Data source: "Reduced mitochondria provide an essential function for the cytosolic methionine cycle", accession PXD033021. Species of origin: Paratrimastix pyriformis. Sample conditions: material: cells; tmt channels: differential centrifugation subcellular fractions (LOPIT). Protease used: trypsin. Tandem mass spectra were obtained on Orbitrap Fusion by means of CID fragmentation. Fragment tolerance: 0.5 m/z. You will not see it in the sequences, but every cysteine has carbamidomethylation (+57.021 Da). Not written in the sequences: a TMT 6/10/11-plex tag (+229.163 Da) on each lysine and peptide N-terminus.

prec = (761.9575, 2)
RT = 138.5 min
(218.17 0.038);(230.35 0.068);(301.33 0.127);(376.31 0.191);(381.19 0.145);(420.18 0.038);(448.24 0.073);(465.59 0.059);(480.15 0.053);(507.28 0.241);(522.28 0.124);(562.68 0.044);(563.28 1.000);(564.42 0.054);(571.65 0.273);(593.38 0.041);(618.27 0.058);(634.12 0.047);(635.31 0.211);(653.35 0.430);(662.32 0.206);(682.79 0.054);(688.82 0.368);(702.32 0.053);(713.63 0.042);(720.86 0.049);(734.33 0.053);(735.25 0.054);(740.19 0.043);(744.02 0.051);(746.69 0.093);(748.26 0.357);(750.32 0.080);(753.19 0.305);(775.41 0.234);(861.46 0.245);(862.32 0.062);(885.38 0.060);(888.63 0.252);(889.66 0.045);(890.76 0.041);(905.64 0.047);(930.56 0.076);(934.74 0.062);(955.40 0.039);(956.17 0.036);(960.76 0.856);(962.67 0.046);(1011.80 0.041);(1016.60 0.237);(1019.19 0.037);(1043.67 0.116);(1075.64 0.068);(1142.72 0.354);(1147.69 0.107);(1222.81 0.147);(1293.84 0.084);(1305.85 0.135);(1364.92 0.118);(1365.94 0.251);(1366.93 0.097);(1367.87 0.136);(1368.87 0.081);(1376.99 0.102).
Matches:
1. AFDVLLQMK, probability 99%
Mods: only the fixed ones; Formula: C65[13C]8H121N13[15N]2O17S; Calculated mass: 1521.8995 Da; Backbone bonds with an ion: 8 of 8; Protein match: Radial spoke protein 7 (PAPYR_8777, A0ABQ8UDY9); Residues: 403-411; Neutral mass: 1521.900 Da; Order taken from the database: none
Ion assignments: 563.28 is b3, 960.76 is y6, 748.26 is y4, 753.19 is precursor-H2O++, 888.63 is b6, 861.46 is y5, 507.28 is y2, 1016.60 is b7, 775.41 is b5, 635.31 is y3, 662.32 is b4, 376.31 is y1, 1222.81 is y8, 301.33 is b1, 1147.69 is b8, 448.24 is b2, 1075.64 is y7, 862.32 is y5 iso1, 618.27 is y3-NH3, 564.42 is b3 iso1, 889.66 is b6 iso1, 420.18 is a2